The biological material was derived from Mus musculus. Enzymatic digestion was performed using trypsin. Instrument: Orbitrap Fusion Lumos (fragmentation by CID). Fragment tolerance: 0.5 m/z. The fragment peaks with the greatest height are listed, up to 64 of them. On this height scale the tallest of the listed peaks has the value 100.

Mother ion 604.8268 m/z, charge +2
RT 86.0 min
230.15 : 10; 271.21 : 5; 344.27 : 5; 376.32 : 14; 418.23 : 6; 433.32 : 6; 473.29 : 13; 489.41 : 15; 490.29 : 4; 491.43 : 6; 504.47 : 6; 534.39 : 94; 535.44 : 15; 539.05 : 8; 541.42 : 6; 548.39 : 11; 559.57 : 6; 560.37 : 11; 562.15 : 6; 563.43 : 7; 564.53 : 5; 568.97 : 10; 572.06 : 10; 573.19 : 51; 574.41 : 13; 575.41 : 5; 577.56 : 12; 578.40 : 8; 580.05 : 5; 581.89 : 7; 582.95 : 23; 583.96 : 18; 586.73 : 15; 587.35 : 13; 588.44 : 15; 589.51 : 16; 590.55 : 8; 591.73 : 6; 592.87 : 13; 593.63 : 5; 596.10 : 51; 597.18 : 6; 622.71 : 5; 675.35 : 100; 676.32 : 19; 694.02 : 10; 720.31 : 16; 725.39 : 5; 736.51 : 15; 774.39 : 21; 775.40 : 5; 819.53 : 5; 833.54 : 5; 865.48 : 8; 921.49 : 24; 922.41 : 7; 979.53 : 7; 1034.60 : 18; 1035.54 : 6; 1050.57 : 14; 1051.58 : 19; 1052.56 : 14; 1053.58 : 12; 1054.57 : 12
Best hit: [TMT6plex]-NESDVFLR
Match confidence: very high, 99%
Modified residues: a TMT 6/10/11-plex tag on the N-terminus
Share of listed intensity explained: 47%
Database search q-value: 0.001
Neutral mass: 1207.639 Da
Stretches of unproven order: none
Peaks accounted for: 271.21: y2-NH3, 344.27: b1, 418.23: y3-NH3, 433.32: y7^2+, 473.29: b2, 534.39: y4, 535.44: y4 iso1, 560.37: b3, 596.10: prec-H2O^2+, 675.35: b4, 676.32: b4 iso1, 736.51: y6, 774.39: b5, 775.40: b5 iso1, 865.48: y7, 921.49: b6, 922.41: b6 iso1, 1034.60: b7, 1035.54: b7 iso1